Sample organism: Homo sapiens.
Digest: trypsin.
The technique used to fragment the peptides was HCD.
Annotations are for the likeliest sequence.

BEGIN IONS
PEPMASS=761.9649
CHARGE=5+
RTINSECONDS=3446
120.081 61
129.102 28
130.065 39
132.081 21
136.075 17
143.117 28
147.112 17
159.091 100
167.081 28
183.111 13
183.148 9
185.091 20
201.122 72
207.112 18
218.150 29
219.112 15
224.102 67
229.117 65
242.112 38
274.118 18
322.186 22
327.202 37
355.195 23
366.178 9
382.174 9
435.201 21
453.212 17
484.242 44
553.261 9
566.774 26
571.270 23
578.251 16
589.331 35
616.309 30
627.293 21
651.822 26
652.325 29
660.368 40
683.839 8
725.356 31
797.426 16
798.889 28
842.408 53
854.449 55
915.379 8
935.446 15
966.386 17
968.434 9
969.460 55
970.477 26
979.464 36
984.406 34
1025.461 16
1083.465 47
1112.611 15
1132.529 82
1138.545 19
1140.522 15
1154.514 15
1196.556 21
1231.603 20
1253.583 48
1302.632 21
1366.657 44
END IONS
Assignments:
ion	m/z
y1	147.11
y2	218.15
y6	589.33
y7	660.37
y8	797.43
y9	854.45
y10	969.46
y11	1132.53
y11²⁺	566.77
y12	1231.60
y12²⁺	616.31
y13	1302.63
y13²⁺	651.82
y14²⁺	725.36
y15²⁺	798.89
y16²⁺	842.41
y17²⁺	935.45
b2	229.12
b9	984.41
b10	1083.47
b11	1196.56
b12	1253.58
b12²⁺	627.29
b13	1366.66
b13²⁺	683.84
y1-H2O	129.10
b9-H2O	966.39
a2	201.12
internal PS-H2O	167.08
internal PS	185.09
internal FA	219.11
internal PSG-H2O	224.10
internal PSG	242.11
internal SW	274.12
internal GLPS	355.20
internal FFA	366.18
internal SFF	382.17
internal SFFA	453.21
internal PSGLE	484.24
internal PSGLES	571.27
imm F	120.08
imm Y	136.08
imm W	159.09
y13²⁺+i	652.33
Proposed peptides:
1) VEMEDAHTAVIGLPSGLESWSFFAVYDGHAGSQVAK - near certain, 99%
Modified residues: none
Monoisotopic mass: 3804.8094 Da
Mass error: -5.6 ppm
Matched intensity: 79%
Cleavages seen: 20 of 35
Species: Homo sapiens
Residues the ladder does not order: V1-E2, M3-A9, P14-S19, G31-V34